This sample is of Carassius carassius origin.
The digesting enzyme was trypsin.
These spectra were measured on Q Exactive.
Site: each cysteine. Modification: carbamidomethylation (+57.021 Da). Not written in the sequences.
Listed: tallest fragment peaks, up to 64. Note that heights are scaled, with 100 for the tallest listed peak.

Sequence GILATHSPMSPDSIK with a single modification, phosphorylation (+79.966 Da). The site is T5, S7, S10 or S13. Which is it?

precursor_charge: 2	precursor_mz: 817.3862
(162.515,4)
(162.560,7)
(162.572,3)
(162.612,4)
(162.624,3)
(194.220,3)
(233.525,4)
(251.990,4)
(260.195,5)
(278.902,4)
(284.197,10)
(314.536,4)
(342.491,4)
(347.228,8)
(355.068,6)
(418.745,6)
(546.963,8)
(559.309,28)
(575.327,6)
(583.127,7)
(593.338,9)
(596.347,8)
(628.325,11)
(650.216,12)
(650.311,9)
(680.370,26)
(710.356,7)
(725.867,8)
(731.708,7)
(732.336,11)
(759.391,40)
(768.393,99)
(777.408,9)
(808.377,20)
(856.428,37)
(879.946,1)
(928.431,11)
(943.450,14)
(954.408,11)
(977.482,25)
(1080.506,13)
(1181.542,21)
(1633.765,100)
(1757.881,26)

Site assignment: S10 (GILATHSPMS[+79.9663]PDSIK). The signal assigned to b7 at 680.370 and y8 at 954.408 is compatible with S10 and not with S7. Checked against y3 at 347.228 and y5 at 559.309: S10 fits, no fit for S13. b6 at 593.338, b7 at 680.370 and y8 at 954.408 will fit S10 but will not fit T5.

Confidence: confident, 99%
Peak identities:
1633.765,prec
768.393,prec-H3PO4 2+
856.428,y8-H3PO4
559.309,y5
680.370,b7
977.482,b10-H3PO4
1181.542,y11-H3PO4
808.377,prec-H2O 2+
943.450,y9-H3PO4
1080.506,y10-H3PO4
732.336,y13 2+
954.408,y8
628.325,y6-H3PO4
284.197,b3
593.338,b6
347.228,y3
575.327,b6-H2O
260.195,y2